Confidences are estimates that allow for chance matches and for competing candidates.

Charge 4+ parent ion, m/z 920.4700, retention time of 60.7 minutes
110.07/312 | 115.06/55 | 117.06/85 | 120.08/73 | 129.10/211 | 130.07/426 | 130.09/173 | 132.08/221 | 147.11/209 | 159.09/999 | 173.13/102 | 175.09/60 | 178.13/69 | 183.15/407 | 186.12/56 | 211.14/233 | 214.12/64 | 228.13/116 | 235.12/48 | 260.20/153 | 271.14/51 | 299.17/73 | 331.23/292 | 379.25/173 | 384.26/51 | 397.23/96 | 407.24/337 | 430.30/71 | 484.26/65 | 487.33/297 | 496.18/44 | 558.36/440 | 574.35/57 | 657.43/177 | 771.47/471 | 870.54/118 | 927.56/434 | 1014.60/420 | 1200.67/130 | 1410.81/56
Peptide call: (ac)-LGVHPTSC(cam)HGWIIGEHGDSSVPLWSGVNVAGVALK (very likely)
PTMs: acetylation on the N-terminus and carbamidomethylation on C8
Chemical formula: C165H252N46O48S
Mass error: +2.6 ppm
Explained intensity: 78%
Protein match: L-lactate dehydrogenase C chain (LDHC, P07864)
Species: Homo sapiens
Observed mass: 3677.851 Da
Ions assigned:
  159.09 immonium W
  771.47 y8
  558.36 y6
  927.56 y10
  1014.60 y11
  183.15 internal-PL-CO
  110.07 immonium H
  487.33 y5
  331.23 y3
  211.14 internal-PL
  129.10 y1-H2O
  147.11 y1
  657.43 y7
  130.09 y1-NH3
  260.20 y2
  1200.67 y12
  870.54 y9
  228.13 internal-VAG
  397.23 internal-PLW
  299.17 internal-AGVA
  430.30 y4
  484.26 internal-PLWS
  214.12 internal-VN
  186.12 internal-VN-CO
  1410.81 y14
  271.14 internal-GVN
  235.12 internal-HP

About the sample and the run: The specimen is from Homo sapiens. Digestion enzyme: trypsin. The peptide ions were fragmented by HCD.